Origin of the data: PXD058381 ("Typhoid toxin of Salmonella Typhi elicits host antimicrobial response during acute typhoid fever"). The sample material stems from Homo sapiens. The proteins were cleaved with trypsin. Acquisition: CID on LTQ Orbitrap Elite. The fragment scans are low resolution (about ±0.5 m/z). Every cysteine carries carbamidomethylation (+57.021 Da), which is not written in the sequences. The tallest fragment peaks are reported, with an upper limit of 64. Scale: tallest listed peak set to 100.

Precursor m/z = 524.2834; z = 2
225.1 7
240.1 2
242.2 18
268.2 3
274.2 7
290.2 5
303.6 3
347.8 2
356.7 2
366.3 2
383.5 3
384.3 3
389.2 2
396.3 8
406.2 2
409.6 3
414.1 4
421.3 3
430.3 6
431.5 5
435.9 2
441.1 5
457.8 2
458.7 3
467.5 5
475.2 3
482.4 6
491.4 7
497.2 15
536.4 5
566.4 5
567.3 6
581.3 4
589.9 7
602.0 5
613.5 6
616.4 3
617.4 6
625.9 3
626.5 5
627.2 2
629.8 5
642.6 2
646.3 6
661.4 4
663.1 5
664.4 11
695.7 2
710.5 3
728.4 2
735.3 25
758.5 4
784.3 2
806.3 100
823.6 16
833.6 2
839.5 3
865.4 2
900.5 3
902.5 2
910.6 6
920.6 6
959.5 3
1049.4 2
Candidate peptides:
#1 LQAAQDFVR (0.99)
Molecular formula: C46H74N14O14
Intensity explained: 45%
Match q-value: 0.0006
Protein match: Inter-alpha-trypsin inhibitor heavy chain H1 (ITIH1, P19827)
Protein's organism: Homo sapiens
Observed mass: 1046.552 Da
Cleavage: one end was not made by the enzyme
Fragment assignments:
274.2  y2
421.3  y3
664.4  y5
735.3  y6
806.3  y7
242.2  b2
384.3  b4
627.2  b6
646.3  y5-H2O
225.1  b2-NH3
366.3  b4-H2O